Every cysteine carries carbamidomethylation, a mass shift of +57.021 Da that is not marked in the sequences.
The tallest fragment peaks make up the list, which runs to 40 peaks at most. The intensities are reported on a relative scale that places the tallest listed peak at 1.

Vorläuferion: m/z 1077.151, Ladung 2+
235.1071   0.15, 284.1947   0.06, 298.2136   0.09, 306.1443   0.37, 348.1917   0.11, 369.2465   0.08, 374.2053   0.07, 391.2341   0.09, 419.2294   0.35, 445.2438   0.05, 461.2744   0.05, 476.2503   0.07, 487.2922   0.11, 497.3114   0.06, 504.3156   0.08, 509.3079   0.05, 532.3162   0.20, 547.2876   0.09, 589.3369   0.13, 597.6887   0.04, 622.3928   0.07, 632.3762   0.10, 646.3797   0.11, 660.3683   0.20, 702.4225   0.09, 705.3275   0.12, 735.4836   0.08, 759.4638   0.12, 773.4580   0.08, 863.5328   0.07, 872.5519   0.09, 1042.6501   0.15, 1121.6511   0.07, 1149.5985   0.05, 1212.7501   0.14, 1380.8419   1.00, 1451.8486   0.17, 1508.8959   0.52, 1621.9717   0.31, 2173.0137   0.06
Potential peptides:
1. AYALILGAPAGIGILISDIALK (prob. 99%)
PTMs: none; Theoretical neutral mass: 2152.2871 Da; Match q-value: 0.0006; Measured neutral mass: 2152.287 Da
Identified fragments: 235.1071 -> b2, 284.1947 -> int(ILG), 298.2136 -> int(ALI), 306.1443 -> b3, 348.1917 -> int(YAL), 391.2341 -> a4, 419.2294 -> b4, 461.2744 -> int(YALI), 504.3156 -> a5, 509.3079 -> int(PAGIGI), 532.3162 -> b5, 646.3797 -> y6, 702.4225 -> b7, 759.4638 -> y7, 773.4580 -> b8, 872.5519 -> y8, 1042.6501 -> y10, 1212.7501 -> y12, 1380.8419 -> y14, 1508.8959 -> y16, 1621.9717 -> y17

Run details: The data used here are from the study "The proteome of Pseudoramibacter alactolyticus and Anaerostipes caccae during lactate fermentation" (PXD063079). Organisms in this study: Anaerostipes caccae and Pseudoramibacter alactolyticus. Experimental condition: material: cells; time: mid-exponential phase. Digestion: trypsin. Fragmentation was carried out by HCD, with Q Exactive as the instrument.